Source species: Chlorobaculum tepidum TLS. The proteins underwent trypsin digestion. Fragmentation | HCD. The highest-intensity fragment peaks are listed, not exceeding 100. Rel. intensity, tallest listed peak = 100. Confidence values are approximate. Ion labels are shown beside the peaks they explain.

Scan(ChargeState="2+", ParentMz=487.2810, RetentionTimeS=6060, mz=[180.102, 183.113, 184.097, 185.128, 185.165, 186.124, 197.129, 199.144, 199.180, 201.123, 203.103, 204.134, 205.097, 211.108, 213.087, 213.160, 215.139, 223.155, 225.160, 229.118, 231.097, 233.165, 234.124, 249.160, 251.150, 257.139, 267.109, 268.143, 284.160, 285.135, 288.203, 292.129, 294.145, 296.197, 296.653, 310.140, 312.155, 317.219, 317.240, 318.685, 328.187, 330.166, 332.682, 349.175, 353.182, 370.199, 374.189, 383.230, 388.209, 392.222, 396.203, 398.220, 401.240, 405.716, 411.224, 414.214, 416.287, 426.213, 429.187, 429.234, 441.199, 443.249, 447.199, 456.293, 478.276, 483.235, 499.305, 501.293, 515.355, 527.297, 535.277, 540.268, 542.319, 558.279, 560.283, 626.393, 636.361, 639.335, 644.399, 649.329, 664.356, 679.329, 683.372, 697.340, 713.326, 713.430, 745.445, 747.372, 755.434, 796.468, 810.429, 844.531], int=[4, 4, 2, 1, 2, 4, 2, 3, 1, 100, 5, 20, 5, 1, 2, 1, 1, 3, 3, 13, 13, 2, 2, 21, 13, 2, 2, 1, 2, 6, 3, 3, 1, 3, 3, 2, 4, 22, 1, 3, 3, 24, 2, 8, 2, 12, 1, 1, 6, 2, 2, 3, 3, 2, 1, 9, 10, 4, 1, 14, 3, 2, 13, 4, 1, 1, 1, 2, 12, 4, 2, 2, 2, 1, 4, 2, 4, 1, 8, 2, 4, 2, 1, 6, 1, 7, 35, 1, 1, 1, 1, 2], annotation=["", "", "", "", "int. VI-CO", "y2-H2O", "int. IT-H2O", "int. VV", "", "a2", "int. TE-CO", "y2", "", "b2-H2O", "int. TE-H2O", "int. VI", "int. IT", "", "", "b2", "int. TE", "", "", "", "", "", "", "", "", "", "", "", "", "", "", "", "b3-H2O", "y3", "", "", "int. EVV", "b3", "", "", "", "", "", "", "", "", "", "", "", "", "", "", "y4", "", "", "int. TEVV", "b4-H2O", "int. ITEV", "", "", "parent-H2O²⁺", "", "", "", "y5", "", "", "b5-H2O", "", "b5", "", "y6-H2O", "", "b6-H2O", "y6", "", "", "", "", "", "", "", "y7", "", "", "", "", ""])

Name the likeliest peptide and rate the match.
DITEVVIGK [0.99]
Probable co-eluting peptide: YIHLHFGS (2+, m/z 487.25): 310.140 = y3, 414.214 = b3, 447.199 = y4, 527.297 = b4, 560.283 = y5, 664.356 = b5, 697.340 = y6, 810.429 = y7